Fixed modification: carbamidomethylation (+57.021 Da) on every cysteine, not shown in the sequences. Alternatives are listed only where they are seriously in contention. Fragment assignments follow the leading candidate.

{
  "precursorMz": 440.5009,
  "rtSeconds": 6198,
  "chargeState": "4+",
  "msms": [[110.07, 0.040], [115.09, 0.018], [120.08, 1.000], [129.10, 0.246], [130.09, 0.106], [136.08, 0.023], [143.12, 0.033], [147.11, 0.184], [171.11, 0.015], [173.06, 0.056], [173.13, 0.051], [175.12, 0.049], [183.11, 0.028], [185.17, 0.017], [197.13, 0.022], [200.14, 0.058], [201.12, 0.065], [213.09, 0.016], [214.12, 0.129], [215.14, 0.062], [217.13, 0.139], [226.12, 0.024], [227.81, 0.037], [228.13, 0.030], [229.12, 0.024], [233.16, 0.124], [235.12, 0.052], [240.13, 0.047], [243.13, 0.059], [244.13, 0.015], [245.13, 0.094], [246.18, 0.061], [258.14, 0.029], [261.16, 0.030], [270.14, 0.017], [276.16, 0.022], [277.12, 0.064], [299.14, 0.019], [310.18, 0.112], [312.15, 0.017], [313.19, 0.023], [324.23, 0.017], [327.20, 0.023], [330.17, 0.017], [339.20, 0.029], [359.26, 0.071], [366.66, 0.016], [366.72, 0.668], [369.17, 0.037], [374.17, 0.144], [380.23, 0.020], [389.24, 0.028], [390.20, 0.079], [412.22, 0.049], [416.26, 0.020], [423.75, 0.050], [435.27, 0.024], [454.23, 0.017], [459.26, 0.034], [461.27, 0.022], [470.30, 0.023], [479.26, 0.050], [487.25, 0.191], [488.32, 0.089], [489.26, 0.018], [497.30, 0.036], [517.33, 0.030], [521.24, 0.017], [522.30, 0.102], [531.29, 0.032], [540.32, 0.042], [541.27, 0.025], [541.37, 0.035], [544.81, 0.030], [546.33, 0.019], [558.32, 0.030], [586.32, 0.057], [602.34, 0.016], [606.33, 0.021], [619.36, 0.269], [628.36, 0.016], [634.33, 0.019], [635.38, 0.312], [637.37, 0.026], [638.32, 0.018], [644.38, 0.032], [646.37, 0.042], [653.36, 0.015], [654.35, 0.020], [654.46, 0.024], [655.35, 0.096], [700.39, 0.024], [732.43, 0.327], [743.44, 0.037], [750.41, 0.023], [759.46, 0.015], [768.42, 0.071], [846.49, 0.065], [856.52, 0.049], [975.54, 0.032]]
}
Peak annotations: 147.11 (y1) | 276.16 (y2) | 389.24 (y3) | 517.33 (y4) | 646.37 (y5) | 759.46 (y6) | 380.23 (y6²⁺) | 846.49 (y7) | 423.75 (y7²⁺) | 975.54 (y8) | 544.81 (y9²⁺) | 129.10 (y1-H2O) | 130.09 (y1-NH3) | 258.14 (y2-H2O) | 628.36 (y5-H2O) | 479.26 (y8-H2O²⁺) | 240.13 (b2-NH3) | 120.08 (b2-H2O²⁺) | 339.20 (b3-NH3) | 454.23 (b4-NH3) | 541.27 (b5-NH3) | 653.36 (b6-H2O) | 654.35 (b6-NH3) | 312.15 (internal LES-H2O) | 330.17 (internal LES)
Peptide: QKVDSLLESLEKIEK
Confidence in the match: high
Other contenders: n/a
Elemental formula: C77H135N19O27
Matched intensity: 31%
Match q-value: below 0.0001
Organism: Mus musculus
Measured neutral mass: 1757.974 Da
Residues the ladder does not order: Q1-L6
Looks chimeric with: FPFELVK, charge 2, m/z 440.25; its peaks: 245.13 (b2) | 246.18 (y2) | 359.26 (y3) | 521.24 (b4) | 635.38 (y5) | 732.43 (y6)

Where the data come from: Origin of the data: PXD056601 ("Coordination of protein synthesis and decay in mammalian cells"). Source species: Mus musculus. The proteins were cleaved with trypsin. Mass spectrometer Orbitrap Exploris 480, fragmentation HCD.